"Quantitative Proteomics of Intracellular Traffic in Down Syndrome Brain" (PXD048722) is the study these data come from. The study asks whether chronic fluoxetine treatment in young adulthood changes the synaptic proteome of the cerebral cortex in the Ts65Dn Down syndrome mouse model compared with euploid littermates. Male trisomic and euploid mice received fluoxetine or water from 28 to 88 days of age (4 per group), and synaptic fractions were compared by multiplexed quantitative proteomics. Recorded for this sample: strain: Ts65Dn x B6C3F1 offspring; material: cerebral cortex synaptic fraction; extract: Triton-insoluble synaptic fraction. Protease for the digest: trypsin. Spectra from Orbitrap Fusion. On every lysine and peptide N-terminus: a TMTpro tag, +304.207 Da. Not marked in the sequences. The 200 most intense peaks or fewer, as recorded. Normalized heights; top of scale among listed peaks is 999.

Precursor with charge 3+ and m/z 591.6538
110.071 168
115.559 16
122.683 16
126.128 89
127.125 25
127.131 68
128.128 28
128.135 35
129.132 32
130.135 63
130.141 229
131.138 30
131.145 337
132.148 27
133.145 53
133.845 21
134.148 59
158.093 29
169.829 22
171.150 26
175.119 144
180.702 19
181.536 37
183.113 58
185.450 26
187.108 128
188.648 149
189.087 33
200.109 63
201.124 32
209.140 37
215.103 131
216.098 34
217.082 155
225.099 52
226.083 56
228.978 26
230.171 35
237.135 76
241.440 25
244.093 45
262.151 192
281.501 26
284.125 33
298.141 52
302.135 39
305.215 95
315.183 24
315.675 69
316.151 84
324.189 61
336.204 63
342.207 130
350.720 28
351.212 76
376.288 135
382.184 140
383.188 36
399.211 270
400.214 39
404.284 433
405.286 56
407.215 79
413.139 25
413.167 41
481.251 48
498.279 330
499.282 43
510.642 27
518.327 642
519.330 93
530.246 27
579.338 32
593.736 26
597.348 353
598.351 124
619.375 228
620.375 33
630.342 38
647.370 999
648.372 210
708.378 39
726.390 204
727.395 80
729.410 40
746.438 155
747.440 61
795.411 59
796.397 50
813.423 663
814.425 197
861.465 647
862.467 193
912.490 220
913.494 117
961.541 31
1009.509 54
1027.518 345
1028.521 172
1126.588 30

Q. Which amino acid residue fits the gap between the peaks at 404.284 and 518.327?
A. The gap comes to 114.043. The residue that fits is asparagine (N), residue mass 114.043.

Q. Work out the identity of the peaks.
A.
175.12 → y1 +R
262.15 → y2 +S
399.21 → y3 +H
200.11 → y3++
498.28 → y4 +V
597.35 → y5 +V
726.39 → y6 +E
813.42 → y7 +S
407.22 → y7++
912.49 → y8 +V
1027.52 → y9 +D
1126.59 → y10 +V
404.28 → b1 +V
518.33 → b2 +N
647.37 → b3 +E
746.44 → b4 +V
861.47 → b5 +D
158.09 → y1-NH3
382.18 → y3-NH3
481.25 → y4-NH3
579.34 → y5-H2O
708.38 → y6-H2O
795.41 → y7-H2O
796.40 → y7-NH3
1009.51 → y9-H2O
630.34 → b3-NH3
729.41 → b4-NH3
376.29 → a1
619.38 → a3
187.11 → int(VS)
189.09 → int(SE-CO)
209.14 → int(VH-CO)
215.10 → int(VD)
216.10 → int(NE-CO)
217.08 → int(SE)
225.10 → int(HS)
226.08 → int(NE-H2O)
237.14 → int(VH)
244.09 → int(NE)
284.13 → int(DVS-H2O)
298.14 → int(VSE-H2O)
302.14 → int(DVS)
316.15 → int(VSE)
336.20 → int(VVH)
110.07 → imm. H
305.22 → cleaved tag
126.13 → reporter ion
127.13 → reporter ion
127.13 → reporter ion
128.13 → reporter ion
128.14 → reporter ion
129.13 → reporter ion
130.14 → reporter ion
130.14 → reporter ion
131.14 → reporter ion
131.15 → reporter ion
132.15 → reporter ion
133.15 → reporter ion
134.15 → reporter ion
383.19 → y3-NH3 isotope
400.21 → y3 isotope
405.29 → b1 isotope
499.28 → y4 isotope
519.33 → b2 isotope
598.35 → y5 isotope
620.38 → a3 isotope
648.37 → b3 isotope
727.40 → y6 isotope
747.44 → b4 isotope
814.43 → y7 isotope
862.47 → b5 isotope
913.49 → y8 isotope
1028.52 → y9 isotope

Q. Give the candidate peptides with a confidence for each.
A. VNEVDVSEVVHSR (confidence 0.99)